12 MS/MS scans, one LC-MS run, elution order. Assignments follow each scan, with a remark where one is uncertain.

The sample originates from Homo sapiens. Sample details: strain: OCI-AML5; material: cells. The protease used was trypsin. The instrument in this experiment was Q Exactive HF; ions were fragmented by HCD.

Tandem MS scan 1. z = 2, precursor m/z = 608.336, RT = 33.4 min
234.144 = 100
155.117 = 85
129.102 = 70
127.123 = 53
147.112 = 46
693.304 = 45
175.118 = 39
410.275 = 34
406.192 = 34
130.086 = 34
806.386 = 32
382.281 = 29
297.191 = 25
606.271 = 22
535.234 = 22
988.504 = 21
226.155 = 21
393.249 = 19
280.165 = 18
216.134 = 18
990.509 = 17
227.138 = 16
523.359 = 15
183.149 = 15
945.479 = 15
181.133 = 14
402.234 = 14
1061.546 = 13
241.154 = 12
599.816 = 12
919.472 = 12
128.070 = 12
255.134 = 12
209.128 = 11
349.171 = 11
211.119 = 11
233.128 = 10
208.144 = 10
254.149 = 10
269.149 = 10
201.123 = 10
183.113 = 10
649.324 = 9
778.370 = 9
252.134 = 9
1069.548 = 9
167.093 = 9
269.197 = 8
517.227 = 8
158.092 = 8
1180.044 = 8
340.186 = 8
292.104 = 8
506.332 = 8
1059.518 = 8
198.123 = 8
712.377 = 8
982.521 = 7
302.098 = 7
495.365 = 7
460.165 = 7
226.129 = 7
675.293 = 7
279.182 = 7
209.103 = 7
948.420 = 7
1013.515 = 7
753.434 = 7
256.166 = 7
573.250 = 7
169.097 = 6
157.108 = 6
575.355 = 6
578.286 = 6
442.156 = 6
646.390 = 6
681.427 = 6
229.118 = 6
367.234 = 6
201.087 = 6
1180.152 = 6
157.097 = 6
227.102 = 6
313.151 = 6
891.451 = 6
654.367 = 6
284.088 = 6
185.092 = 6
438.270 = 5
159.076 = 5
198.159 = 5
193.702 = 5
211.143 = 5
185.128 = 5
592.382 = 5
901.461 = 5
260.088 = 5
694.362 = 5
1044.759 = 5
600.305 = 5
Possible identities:
- [+26.0157]-KAAIISAEGDSK: 0.90
Matched intensity: 67%; Species: Homo sapiens; Residues whose order the peaks leave open: none
Peak identities:
- a1, 127.12
- y1-H2O, 129.10
- y1-NH3, 130.09
- y1, 147.11
- b1, 155.12
- internal SA, 159.08
- internal IS-H2O, 183.11
- internal AI, 185.13
- a2, 198.16
- internal AE, 201.09
- internal IS, 201.12
- b2-H2O, 208.14
- b2-NH3, 209.13
- y2-H2O, 216.13
- b2, 226.16
- y2, 234.14
- internal AAI, 256.17
- internal GDS, 260.09
- a3, 269.20
- b3-H2O, 279.18
- b3-NH3, 280.17
- internal EGD-H2O, 284.09
- b3, 297.19
- internal EGD, 302.10
- y3, 349.17
- a4, 382.28
- b4-NH3, 393.25
- y4, 406.19
- b4, 410.28
- a5, 495.37
- b5-NH3, 506.33
- y5-H2O, 517.23
- b5, 523.36
- y5, 535.23
- b6-H2O, 592.38
- precursor-NH3++, 599.82
- y6, 606.27
- y7-H2O, 675.29
- b7, 681.43
- y7, 693.30
- y8, 806.39
- y9-H2O, 901.46
- y9, 919.47
- b10, 982.52
- y10, 990.51
- y11, 1061.55
- b11, 1069.55

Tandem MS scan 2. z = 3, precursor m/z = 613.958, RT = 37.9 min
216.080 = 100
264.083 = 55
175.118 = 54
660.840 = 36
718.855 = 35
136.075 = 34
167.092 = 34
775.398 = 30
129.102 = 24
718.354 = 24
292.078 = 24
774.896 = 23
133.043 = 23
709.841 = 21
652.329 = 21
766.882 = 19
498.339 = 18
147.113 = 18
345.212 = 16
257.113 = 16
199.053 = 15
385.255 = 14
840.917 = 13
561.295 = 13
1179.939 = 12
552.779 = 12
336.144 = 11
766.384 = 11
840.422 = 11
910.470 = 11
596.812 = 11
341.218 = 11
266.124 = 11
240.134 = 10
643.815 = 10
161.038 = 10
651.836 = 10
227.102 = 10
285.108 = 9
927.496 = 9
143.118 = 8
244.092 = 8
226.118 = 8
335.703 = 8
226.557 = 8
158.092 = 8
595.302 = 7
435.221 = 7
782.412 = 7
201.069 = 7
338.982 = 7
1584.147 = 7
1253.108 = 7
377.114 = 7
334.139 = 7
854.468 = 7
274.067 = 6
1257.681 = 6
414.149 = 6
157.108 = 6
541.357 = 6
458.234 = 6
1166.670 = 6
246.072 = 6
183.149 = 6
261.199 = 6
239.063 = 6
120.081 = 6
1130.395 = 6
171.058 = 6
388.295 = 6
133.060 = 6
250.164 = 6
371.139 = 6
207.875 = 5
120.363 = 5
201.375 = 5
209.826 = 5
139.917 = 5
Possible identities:
- C[+57.0215]MIDQAH[+57.0215]QEERPIR: 0.75
- other: 0.25
Peak identities:
- a1, 133.04
- y1-H2O, 157.11
- y1-NH3, 158.09
- y1, 175.12
- a2, 264.08
- b2-H2O, 274.07
- b2, 292.08
- y5++, 335.70
- y3, 385.26
- y4, 541.36
- y8-NH3++, 552.78
- y8++, 561.30
- y9++, 596.81
- y10-H2O++, 651.84
- y10-NH3++, 652.33
- y10++, 660.84
- y11-NH3++, 709.84
- y11++, 718.35
- y11++ isotope, 718.86
- y12-NH3++, 766.38
- y12-NH3++ isotope, 766.88
- y12++, 774.90
- y12++ isotope, 775.40
- y6-NH3, 782.41
- y13++, 840.42
- y13++ isotope, 840.92
- y7-NH3, 910.47
- y7, 927.50

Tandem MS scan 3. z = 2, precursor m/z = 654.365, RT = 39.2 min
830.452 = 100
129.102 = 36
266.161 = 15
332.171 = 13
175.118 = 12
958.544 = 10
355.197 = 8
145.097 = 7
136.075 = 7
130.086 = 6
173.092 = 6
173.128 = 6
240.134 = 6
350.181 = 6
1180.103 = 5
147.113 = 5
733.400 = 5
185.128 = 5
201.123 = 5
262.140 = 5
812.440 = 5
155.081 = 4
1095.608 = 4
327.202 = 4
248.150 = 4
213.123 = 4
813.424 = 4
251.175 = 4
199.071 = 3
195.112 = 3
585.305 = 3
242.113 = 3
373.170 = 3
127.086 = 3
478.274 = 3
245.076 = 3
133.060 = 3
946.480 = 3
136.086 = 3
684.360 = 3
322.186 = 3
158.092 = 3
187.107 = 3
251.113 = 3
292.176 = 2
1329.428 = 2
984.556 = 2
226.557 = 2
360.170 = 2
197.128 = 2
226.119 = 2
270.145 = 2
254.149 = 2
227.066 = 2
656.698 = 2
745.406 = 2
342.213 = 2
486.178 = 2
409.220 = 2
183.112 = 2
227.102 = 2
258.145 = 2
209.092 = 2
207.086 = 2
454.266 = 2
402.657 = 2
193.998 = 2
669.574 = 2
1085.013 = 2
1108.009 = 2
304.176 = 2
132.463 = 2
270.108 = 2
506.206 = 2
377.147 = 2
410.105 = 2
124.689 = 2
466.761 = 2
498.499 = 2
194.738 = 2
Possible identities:
- [+26.0157]-VSHKPSGLVMAR: 0.40
- other: 0.60
Peak identities:
- y1-NH3, 158.09
- y1, 175.12
- a2, 185.13
- b2-H2O, 195.11
- b2, 213.12
- internal SGL-H2O, 240.13
- internal PSG, 242.11
- internal SGL, 258.15
- internal HK, 266.16
- a3, 322.19
- b3-H2O, 332.17
- b3, 350.18
- internal PSGL, 355.20
- y3-NH3, 360.17
- internal PSGLV, 454.27
- b4, 478.27
- internal PSGLVM, 585.31
- y7, 733.40
- y8-H2O, 812.44
- y8-NH3, 813.42
- y8, 830.45
- y9, 958.54
- y10, 1095.61

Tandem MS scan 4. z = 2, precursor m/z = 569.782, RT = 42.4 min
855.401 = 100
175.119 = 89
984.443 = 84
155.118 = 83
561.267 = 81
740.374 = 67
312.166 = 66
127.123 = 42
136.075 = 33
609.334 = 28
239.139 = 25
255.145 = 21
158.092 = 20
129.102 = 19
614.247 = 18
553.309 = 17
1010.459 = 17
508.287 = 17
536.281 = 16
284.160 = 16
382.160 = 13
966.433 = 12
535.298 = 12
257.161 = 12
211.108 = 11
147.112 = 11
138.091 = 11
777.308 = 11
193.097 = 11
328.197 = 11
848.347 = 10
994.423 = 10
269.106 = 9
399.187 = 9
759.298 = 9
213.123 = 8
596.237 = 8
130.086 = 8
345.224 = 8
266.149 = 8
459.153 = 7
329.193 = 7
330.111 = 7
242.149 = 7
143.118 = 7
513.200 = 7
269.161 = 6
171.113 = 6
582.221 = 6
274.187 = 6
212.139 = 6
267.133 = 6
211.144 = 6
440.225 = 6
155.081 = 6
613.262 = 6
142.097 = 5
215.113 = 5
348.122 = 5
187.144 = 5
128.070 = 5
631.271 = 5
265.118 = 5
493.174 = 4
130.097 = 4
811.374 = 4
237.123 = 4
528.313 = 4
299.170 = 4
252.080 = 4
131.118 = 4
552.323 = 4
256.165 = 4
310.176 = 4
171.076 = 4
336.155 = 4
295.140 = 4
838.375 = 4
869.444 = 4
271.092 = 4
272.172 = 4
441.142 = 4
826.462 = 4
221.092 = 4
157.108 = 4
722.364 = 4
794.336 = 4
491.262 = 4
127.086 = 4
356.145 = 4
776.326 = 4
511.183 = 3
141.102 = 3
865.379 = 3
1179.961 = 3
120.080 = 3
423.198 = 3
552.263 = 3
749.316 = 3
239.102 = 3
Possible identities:
- [+26.0157]-KEDMTYAVR: 0.90
Matched intensity: 65%; Species: Homo sapiens; Residues whose order the peaks leave open: none
Peak identities:
- a1, 127.12
- imm Y, 136.08
- internal AV-CO, 143.12
- b1, 155.12
- y1-H2O, 157.11
- y1-NH3, 158.09
- internal AV, 171.11
- y1, 175.12
- internal TY-CO, 237.12
- a2, 256.17
- y2-NH3, 257.16
- internal TY, 265.12
- b2-H2O, 266.15
- b2-NH3, 267.13
- y2, 274.19
- b2, 284.16
- y3-NH3, 328.20
- internal DMT-H2O, 330.11
- internal TYA, 336.16
- y3, 345.22
- internal DMT, 348.12
- b3-NH3, 382.16
- b3, 399.19
- y4-NH3, 491.26
- y4, 508.29
- internal DMTY, 511.18
- b4-NH3, 513.20
- precursor-NH3++, 561.27
- y5, 609.33
- b5-H2O, 613.26
- b5-NH3, 614.25
- b5, 631.27
- y6-H2O, 722.36
- y6, 740.37
- b6-H2O, 776.33
- b6-NH3, 777.31
- b6, 794.34
- y7-NH3, 838.38
- b7-NH3, 848.35
- y7, 855.40
- b7, 865.38
- y8-H2O, 966.43
- y8, 984.44

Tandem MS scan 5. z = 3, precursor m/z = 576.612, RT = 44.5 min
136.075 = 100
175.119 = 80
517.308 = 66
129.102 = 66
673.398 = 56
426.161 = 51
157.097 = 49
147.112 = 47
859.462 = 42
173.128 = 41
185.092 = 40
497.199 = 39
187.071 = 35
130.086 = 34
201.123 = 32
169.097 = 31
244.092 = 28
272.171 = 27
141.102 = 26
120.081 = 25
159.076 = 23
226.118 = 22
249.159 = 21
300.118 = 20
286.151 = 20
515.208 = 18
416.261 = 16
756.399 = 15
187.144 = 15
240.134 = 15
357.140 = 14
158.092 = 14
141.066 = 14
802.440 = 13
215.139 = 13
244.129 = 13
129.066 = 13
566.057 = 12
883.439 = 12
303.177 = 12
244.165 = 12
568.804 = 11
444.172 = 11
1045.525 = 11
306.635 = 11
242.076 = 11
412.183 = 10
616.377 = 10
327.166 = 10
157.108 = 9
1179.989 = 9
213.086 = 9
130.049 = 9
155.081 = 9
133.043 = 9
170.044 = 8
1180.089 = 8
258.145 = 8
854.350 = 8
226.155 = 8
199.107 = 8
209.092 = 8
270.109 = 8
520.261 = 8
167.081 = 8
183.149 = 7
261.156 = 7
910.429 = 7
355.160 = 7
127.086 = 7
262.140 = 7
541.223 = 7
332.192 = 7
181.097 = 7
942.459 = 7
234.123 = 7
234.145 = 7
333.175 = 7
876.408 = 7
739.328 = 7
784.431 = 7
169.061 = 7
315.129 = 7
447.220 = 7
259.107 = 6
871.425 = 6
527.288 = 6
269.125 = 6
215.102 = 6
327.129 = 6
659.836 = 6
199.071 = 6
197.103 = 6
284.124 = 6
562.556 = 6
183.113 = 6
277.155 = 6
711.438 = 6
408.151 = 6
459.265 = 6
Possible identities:
- [+26.0157]-SADGSAPAGEGEGVTLQR: 0.85
- other: 0.15
Matched intensity: 43%; Species: Homo sapiens; Residues whose order the peaks leave open: S1-A2, P7-A8, G9-E10
Peak identities:
- a2, 157.10
- y1-H2O, 157.11
- y1-NH3, 158.09
- b2-H2O, 167.08
- y1, 175.12
- b2, 185.09
- internal PAG, 226.12
- internal APA, 240.13
- internal ADG, 244.09
- internal GVT, 258.15
- y2-NH3, 286.15
- b3, 300.12
- y2, 303.18
- internal AGEG, 315.13
- internal SAPA, 327.17
- internal PAGE, 355.16
- b4, 357.14
- internal PAGEG, 412.18
- y3, 416.26
- b5-H2O, 426.16
- b5, 444.17
- b6-H2O, 497.20
- b6, 515.21
- y4, 517.31
- internal PAGEGE, 541.22
- y5, 616.38
- y6, 673.40
- y7-H2O, 784.43
- y7, 802.44
- y8, 859.46
- y10, 1045.53

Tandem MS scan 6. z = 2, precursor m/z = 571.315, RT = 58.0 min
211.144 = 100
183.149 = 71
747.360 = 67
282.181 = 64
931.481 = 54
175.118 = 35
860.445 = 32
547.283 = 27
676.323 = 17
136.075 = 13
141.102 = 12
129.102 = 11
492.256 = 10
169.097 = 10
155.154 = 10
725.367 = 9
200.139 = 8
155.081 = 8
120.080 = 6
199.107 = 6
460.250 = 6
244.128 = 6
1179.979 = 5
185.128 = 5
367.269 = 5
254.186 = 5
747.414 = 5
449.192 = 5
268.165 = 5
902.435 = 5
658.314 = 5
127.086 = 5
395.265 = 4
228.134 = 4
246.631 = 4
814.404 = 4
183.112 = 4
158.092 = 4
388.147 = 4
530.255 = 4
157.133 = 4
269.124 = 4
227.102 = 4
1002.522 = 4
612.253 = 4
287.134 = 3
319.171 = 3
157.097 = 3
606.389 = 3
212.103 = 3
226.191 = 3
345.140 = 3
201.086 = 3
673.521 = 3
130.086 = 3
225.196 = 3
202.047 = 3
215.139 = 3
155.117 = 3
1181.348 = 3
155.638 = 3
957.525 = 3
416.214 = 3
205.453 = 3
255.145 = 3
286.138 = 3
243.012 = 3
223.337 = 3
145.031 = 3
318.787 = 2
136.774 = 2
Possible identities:
- [+26.0157]-LAAIAESGVER: 0.90
Matched intensity: 72%; Species: Homo sapiens; Residues whose order the peaks leave open: G8-E10
Peak identities:
- internal GV-CO, 129.10
- internal GV, 157.10
- internal AI-CO, 157.13
- y1-NH3, 158.09
- y1, 175.12
- a2, 183.15
- internal AI, 185.13
- internal AE, 201.09
- b2, 211.14
- internal SGV, 244.13
- a3, 254.19
- b3, 282.18
- internal GVE, 286.14
- y2-NH3, 287.13
- internal AESG, 345.14
- a4, 367.27
- b4, 395.27
- y4, 460.25
- y5-NH3, 530.26
- y5, 547.28
- y6-H2O, 658.31
- y6, 676.32
- y7, 747.36
- y8, 860.45
- y9, 931.48
- y10, 1002.52

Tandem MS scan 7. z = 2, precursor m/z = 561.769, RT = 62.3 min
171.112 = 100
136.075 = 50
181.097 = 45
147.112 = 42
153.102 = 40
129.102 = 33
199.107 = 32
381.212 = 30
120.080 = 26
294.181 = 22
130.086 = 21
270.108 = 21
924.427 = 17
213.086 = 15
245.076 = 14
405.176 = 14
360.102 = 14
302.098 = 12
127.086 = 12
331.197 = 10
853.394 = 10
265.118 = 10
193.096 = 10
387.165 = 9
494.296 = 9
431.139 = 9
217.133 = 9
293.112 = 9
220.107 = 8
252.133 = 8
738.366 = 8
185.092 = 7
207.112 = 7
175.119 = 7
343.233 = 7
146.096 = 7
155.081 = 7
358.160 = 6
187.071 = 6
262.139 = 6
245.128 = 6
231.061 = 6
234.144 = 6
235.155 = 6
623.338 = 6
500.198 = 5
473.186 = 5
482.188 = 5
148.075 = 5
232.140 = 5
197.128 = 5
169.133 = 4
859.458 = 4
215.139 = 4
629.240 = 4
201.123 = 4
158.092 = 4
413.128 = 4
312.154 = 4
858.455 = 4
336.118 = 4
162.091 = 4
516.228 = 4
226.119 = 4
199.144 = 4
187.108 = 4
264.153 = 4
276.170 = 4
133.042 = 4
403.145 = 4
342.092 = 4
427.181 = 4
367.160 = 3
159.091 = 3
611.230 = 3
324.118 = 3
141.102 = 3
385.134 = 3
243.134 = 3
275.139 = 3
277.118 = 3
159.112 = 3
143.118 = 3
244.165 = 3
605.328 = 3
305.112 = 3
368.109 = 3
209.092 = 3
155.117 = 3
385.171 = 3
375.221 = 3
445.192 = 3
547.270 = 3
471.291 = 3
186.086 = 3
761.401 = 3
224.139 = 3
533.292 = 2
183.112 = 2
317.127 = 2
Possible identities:
- [+26.0157]-ATADDELSFK: 0.85
- other: 0.15
Matched intensity: 56%; Species: Homo sapiens; Residues whose order the peaks leave open: A1-T2
Peak identities:
- imm F, 120.08
- y1-H2O, 129.10
- y1-NH3, 130.09
- y1, 147.11
- a2, 171.11
- b2-H2O, 181.10
- internal LS-H2O, 183.11
- internal AD, 187.07
- b2, 199.11
- internal LS, 201.12
- internal EL-CO, 215.14
- internal DD, 231.06
- internal EL, 243.13
- internal DE, 245.08
- b3-H2O, 252.13
- y2-H2O, 276.17
- y2, 294.18
- internal ADD, 302.10
- internal DDE-H2O, 342.09
- internal DEL, 358.16
- internal DDE, 360.10
- b4-H2O, 367.16
- y3, 381.21
- b4, 385.17
- internal TADD, 403.15
- internal ADDE, 431.14
- internal DELS, 445.19
- internal DDEL, 473.19
- b5-H2O, 482.19
- y4, 494.30
- b5, 500.20
- y5-H2O, 605.33
- b6-H2O, 611.23
- y5, 623.34
- b6, 629.24
- y6, 738.37
- y7, 853.39
- y8, 924.43

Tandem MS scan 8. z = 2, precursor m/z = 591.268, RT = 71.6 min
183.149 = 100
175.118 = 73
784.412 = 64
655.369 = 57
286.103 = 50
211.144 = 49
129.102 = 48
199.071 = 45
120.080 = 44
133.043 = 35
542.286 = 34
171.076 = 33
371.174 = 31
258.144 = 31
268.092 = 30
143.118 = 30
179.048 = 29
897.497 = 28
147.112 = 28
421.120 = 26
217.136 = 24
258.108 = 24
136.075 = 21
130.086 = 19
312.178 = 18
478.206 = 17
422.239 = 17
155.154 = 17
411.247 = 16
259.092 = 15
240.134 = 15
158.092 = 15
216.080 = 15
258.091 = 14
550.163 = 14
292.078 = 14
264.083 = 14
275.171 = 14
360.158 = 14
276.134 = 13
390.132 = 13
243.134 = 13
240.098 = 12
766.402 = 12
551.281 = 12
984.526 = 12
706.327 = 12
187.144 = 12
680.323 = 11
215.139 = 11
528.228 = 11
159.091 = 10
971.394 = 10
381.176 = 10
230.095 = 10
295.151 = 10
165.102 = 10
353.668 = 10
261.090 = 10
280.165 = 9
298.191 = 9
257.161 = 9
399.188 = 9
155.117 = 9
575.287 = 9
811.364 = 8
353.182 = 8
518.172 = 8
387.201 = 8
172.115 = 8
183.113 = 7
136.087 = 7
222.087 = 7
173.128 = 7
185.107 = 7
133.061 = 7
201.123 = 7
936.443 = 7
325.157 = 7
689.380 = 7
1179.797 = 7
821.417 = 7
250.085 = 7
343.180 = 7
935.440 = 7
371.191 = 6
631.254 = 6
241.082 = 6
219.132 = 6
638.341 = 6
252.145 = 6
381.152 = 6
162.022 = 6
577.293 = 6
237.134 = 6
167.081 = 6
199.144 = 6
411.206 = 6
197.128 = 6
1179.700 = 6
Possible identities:
- [+26.0157]-LAC[+57.0215]MEEFQK: 0.85
- other: 0.15
Matched intensity: 31%; Species: Homo sapiens; Residues whose order the peaks leave open: L1-A2
Peak identities:
- imm F, 120.08
- y1-H2O, 129.10
- y1-NH3, 130.09
- imm C(cam), 133.04
- y1, 147.11
- a2, 183.15
- b2, 211.14
- y2-H2O, 257.16
- y2-NH3, 258.14
- y2, 275.17
- a3, 343.18
- b3, 371.17
- internal MEE, 390.13
- internal C[+57.0215]ME, 421.12
- y3, 422.24
- internal C[+57.0215]MEE, 550.16
- y4, 551.28
- b5, 631.25
- y5, 680.32
- y6, 811.36
- y7, 971.39

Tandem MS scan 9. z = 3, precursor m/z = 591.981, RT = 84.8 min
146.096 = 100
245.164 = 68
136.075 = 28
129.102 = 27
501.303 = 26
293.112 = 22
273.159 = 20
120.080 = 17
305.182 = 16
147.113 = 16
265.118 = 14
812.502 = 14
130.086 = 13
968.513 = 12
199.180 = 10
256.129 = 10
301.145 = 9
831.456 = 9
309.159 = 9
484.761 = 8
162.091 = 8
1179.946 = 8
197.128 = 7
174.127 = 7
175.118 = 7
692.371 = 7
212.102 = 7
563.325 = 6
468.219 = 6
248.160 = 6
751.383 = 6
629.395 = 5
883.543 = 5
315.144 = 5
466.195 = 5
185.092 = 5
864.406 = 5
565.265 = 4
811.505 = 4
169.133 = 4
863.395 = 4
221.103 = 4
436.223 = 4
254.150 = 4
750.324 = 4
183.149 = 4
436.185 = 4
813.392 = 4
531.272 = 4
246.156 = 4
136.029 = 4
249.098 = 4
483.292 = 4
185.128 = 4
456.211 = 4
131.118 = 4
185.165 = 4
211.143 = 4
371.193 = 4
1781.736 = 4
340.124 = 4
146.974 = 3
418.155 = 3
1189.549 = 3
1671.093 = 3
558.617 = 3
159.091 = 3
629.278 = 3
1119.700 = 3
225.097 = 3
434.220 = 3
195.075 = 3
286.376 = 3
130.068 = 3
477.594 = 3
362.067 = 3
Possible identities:
- [+26.0157]-VFYELQHSDKPVGTK: 0.85
- other: 0.15
Matched intensity: 44%; Species: Homo sapiens; Residues whose order the peaks leave open: V1-F2, L5-Q6, S8-D9, P11-V12
Peak identities:
- imm F, 120.08
- y1-H2O, 129.10
- y1-NH3, 130.09
- imm Y, 136.08
- y1, 147.11
- a2, 245.16
- y2, 248.16
- internal PVG, 254.15
- b2, 273.16
- y3, 305.18
- internal HSD, 340.12
- internal ELQ, 371.19
- b3, 436.22
- internal HSDK, 468.22
- y5-H2O, 483.29
- y9++, 484.76
- y5, 501.30
- b4, 565.27
- y6, 629.40
- y13++, 751.38
- y8, 831.46
- y9, 968.51

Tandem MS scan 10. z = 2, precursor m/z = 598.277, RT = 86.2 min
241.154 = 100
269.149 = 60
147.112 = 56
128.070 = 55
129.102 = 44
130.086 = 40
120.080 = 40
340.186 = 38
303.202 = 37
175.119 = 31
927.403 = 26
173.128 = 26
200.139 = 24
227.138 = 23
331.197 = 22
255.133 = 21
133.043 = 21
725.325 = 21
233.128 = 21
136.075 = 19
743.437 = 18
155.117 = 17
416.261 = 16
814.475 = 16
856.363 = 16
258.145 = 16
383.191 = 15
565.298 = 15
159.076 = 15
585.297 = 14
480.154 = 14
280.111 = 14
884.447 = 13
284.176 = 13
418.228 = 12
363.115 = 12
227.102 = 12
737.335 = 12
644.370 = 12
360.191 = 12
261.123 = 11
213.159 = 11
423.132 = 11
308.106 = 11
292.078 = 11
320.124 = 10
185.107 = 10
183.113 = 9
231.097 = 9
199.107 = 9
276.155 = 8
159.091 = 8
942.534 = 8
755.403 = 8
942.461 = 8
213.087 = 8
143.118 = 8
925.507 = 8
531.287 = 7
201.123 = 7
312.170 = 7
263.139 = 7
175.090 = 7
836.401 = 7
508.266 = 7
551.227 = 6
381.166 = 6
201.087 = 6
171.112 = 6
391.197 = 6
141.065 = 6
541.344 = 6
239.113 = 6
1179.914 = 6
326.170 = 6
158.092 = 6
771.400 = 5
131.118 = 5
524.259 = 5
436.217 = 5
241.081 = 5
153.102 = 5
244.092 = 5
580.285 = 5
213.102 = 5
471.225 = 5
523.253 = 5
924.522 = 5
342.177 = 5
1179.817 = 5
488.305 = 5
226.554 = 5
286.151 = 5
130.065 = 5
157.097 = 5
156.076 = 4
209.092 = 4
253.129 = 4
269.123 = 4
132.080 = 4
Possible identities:
- [+26.0157]-LEAMC[+57.0215]FDGVK: 0.90
Matched intensity: 41%; Species: Homo sapiens; Residues whose order the peaks leave open: L1-E2, G8-V9
Peak identities:
- imm F, 120.08
- y1-H2O, 129.10
- y1-NH3, 130.09
- imm C(cam), 133.04
- y1, 147.11
- a2, 241.15
- b2, 269.15
- y3, 303.20
- internal FDG, 320.12
- b3, 340.19
- internal AMC[+57.0215], 363.12
- y4, 418.23
- internal C[+57.0215]FD, 423.13
- b4, 471.23
- internal C[+57.0215]FDG, 480.15
- y5, 565.30
- y6, 725.33
- y7, 856.36
- y8, 927.40

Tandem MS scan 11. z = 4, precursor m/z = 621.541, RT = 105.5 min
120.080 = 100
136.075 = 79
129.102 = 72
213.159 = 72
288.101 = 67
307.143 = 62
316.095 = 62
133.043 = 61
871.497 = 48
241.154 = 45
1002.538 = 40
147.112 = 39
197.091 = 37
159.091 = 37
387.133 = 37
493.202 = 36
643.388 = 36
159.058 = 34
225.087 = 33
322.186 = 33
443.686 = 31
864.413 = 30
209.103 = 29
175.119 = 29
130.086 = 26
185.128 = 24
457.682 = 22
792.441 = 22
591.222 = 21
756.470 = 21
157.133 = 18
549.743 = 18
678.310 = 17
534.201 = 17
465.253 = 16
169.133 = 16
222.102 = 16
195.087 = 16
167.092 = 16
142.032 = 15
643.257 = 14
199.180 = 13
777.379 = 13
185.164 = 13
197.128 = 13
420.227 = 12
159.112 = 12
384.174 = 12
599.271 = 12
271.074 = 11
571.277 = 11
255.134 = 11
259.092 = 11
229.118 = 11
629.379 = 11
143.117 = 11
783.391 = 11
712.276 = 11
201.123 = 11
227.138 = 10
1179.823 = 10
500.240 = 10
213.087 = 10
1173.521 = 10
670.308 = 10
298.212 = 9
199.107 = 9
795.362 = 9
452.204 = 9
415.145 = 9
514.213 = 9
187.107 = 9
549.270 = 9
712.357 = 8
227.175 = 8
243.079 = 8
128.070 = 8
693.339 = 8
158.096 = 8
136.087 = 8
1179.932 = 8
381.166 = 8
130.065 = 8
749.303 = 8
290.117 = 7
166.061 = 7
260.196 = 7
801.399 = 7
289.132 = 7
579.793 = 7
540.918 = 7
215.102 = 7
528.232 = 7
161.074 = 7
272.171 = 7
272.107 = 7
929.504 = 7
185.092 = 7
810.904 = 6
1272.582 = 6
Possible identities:
- [+26.0157]-C[+57.0215]EAFGWHAIIVDGHSVEELC[+57.0215]K: 0.90
Matched intensity: 45%; Species: Homo sapiens; Residues whose order the peaks leave open: C1-E2, W6-H7, D12-H14
Peak identities:
- imm F, 120.08
- y1-H2O, 129.10
- y1-NH3, 130.09
- imm C(cam), 133.04
- y1, 147.11
- a1, 159.06
- imm W, 159.09
- a2, 288.10
- y2-H2O, 289.13
- y2-NH3, 290.12
- internal AII, 298.21
- y2, 307.14
- b2, 316.10
- internal HAI, 322.19
- internal GWH, 381.17
- b3, 387.13
- y3, 420.23
- internal GWHA, 452.20
- b7++, 457.68
- b8++, 493.20
- internal FGWH, 528.23
- b4, 534.20
- y4, 549.27
- b9++, 549.74
- b5, 591.22
- y5, 678.31
- y12++, 693.34
- y6, 777.38
- y7, 864.41
- y10, 1173.52
- y11, 1272.58

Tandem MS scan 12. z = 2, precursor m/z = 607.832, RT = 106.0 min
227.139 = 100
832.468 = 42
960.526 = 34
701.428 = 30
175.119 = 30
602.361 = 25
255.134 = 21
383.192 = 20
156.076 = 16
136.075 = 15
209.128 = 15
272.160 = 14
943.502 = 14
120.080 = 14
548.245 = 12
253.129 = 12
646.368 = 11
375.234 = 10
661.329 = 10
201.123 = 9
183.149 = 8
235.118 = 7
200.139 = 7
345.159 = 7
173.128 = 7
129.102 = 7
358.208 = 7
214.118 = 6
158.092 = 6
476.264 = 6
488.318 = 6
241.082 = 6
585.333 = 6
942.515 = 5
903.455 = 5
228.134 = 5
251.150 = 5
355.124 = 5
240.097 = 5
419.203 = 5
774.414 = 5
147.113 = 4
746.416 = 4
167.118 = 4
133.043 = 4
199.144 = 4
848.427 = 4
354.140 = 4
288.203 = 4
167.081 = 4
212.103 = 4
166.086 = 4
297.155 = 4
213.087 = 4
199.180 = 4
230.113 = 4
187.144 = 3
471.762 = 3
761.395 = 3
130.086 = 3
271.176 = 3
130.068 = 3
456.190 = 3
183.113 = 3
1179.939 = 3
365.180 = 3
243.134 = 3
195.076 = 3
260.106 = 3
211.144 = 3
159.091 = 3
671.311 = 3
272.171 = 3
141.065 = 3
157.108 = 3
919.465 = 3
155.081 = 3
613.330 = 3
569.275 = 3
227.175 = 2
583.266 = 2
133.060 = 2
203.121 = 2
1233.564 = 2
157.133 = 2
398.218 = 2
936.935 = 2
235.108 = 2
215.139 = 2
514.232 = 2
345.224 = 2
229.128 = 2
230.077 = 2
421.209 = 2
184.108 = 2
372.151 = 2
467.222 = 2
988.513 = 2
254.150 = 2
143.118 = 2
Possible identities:
- [+26.0157]-DLQMVNISLR: 0.85
- other: 0.15
Matched intensity: 56%; Species: Homo sapiens; Residues whose order the peaks leave open: D1-L2
Peak identities:
- y1-H2O, 157.11
- y1-NH3, 158.09
- internal IS-CO, 173.13
- y1, 175.12
- internal IS-H2O, 183.11
- internal NI-CO, 200.14
- internal IS, 201.12
- internal VN, 214.12
- a2, 227.14
- internal NI, 228.13
- b2, 255.13
- internal QM, 260.11
- y2-NH3, 271.18
- y2, 288.20
- internal MVN, 345.16
- y3-NH3, 358.21
- b3-H2O, 365.18
- y3, 375.23
- b3, 383.19
- y8-H2O++, 471.76
- y4, 488.32
- b4, 514.23
- y5-NH3, 585.33
- y5, 602.36
- y6, 701.43
- y7, 832.47
- y8-H2O, 942.52
- y8-NH3, 943.50
- y8, 960.53